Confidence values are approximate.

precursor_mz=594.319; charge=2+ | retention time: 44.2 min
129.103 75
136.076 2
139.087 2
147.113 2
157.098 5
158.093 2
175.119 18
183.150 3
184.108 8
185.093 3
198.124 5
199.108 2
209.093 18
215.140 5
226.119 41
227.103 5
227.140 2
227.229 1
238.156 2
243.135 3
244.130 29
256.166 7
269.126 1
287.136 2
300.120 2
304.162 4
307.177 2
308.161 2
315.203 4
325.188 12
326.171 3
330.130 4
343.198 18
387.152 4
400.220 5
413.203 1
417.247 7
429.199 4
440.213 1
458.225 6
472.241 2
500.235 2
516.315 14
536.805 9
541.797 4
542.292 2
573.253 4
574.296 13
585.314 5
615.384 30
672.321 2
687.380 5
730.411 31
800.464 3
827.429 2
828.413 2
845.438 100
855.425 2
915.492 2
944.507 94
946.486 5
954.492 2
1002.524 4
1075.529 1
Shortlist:
- DKVDDVVLER - 99%
Modifications: none | Formula: C50H86N14O19 | Calculated mass: 1186.6194 Da | Backbone bonds with an ion: 9 of 9 | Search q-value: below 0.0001 | Protein: Eukaryotic translation initiation factor 4 gamma 3 isoform X1 (eif4g3a, A0A8M3BDQ6) | Organism: Danio rerio
Annotation: {"158.093": "y1-NH3", "175.119": "y1", "215.140": "int. LE-CO", "226.119": "b2-H2O", "227.103": "b2-NH3", "243.135": "int. LE", "244.130": "b2", "287.136": "y2-NH3", "304.162": "y2", "315.203": "a3", "325.188": "b3-H2O", "326.171": "b3-NH3", "330.130": "int. VDD", "343.198": "b3", "400.220": "y3-NH3", "417.247": "y3", "429.199": "int. VDDV", "440.213": "b4-H2O", "458.225": "b4", "516.315": "y4", "536.805": "y9++", "573.253": "b5", "585.314": "parent-H2O++", "615.384": "y5", "672.321": "b6", "730.411": "y6", "827.429": "y7-H2O", "828.413": "y7-NH3", "845.438": "y7", "944.507": "y8"}
Another precursor seems to contribute: SPSDILPSSQR, charge 2, m/z 593.81; its peaks: b2 185.093, b4 387.152, b5 500.235, y5 574.296, y6 687.380, y7 800.464, y8 915.492, y9 1002.524

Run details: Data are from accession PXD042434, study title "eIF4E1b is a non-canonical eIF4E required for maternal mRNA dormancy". Taxonomy: Danio rerio. Proteins were digested with trypsin. The method of fragmentation was HCD.